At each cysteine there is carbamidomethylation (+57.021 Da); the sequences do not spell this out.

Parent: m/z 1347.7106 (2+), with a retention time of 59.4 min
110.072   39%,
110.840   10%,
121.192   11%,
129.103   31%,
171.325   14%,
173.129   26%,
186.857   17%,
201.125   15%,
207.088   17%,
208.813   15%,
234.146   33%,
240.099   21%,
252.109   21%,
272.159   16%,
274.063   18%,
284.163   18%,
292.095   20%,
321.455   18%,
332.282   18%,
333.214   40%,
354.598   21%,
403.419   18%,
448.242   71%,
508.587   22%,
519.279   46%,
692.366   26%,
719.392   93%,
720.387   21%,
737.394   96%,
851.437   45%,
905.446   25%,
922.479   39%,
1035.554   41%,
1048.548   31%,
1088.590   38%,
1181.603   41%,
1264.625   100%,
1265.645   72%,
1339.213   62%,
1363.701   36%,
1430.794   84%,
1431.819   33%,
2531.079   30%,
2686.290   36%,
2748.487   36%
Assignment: TGLSQLHNALNDVKDIQQSLADVSK
Est. probability: 0.99
Other contenders: nothing close
Modifications: none; Molecular formula: C114H192N34O41; Explained intensity: 70%; Cleavages seen: 13 of 24; Protein match: Exocyst complex component 3 (EXOC3, O60645); Residues: 60-84; Organism: Homo sapiens; Observed mass: 2693.407 Da
Annotation:
234.146,y2
333.214,y3
448.242,y4
519.279,y5
719.392,y7
1088.590,y10
1430.794,y13
272.159,b3
737.394,b7
851.437,b8
922.479,b9
1035.554,b10
1264.625,b12
1363.701,b13
1181.603,b22++
129.103,y1-H2O
905.446,b9-NH3
1265.645,b24-H2O++
1339.213,parent-NH3++
173.129,LS-CO internal
201.125,LS internal
252.109,HN internal
110.072,Imm-H

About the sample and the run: This sample is of Homo sapiens origin. Protease for the digest: trypsin. The experiment used HCD for fragmentation.